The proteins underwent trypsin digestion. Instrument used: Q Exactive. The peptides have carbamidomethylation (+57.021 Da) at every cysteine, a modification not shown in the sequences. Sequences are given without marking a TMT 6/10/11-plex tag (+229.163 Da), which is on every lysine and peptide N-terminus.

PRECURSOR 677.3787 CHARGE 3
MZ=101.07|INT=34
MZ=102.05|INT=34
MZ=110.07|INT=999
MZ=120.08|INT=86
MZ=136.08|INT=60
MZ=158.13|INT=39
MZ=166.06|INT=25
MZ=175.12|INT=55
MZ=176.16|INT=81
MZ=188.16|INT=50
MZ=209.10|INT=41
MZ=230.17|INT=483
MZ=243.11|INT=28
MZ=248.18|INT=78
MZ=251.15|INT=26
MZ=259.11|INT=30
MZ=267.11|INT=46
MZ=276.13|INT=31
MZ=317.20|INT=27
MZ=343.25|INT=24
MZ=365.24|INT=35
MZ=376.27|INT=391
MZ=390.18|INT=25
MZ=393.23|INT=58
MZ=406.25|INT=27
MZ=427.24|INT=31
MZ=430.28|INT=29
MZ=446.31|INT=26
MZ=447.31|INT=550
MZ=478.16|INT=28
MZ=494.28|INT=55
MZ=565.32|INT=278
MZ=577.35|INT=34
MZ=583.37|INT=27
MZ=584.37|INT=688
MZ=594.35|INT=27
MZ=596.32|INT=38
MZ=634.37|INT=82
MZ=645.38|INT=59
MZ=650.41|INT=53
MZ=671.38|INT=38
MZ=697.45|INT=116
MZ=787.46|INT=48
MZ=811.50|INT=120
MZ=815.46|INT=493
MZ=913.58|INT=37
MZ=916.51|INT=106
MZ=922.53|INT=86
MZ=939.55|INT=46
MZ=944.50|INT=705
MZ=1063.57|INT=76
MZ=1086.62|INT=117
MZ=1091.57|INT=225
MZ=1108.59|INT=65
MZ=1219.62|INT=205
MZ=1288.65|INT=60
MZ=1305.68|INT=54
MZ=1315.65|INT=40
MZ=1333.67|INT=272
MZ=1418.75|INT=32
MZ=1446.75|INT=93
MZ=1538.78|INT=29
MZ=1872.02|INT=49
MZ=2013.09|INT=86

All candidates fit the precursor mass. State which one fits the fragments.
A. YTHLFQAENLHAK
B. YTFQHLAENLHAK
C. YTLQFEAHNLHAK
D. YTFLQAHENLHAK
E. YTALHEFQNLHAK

E, which is YTALHEFQNLHAK. The b and y ions that match come to 11 for A, 11 for B, 11 for C, 11 for D and 17 for E.

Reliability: 99%
Matched peaks:
101.07 Imm-Q
102.05 Imm-E
110.07 Imm-H
120.08 Imm-F
136.08 Imm-Y
209.10 int HA
230.17 intact tag
243.11 int QN
251.15 int LH
267.11 int HE
276.13 int FQ
365.24 a(1)
376.27 y(1)
390.18 int FQN
393.23 b(1)
406.25 y(5)(2+)
430.28 y(2)-NH3
447.31 y(2)
494.28 b(2)
565.32 b(3)
584.37 y(3)
671.38 p-H2O(3+)
697.45 y(4)
787.46 a(5)
811.50 y(5)
815.46 b(5)
916.51 a(6)
922.53 y(6)-NH3
939.55 y(6)
944.50 b(6)
1063.57 a(7)
1086.62 y(7)
1091.57 b(7)
1219.62 b(8)
1305.68 a(9)
1315.65 b(9)-H2O
1333.67 b(9)
1418.75 a(10)
1446.75 b(10)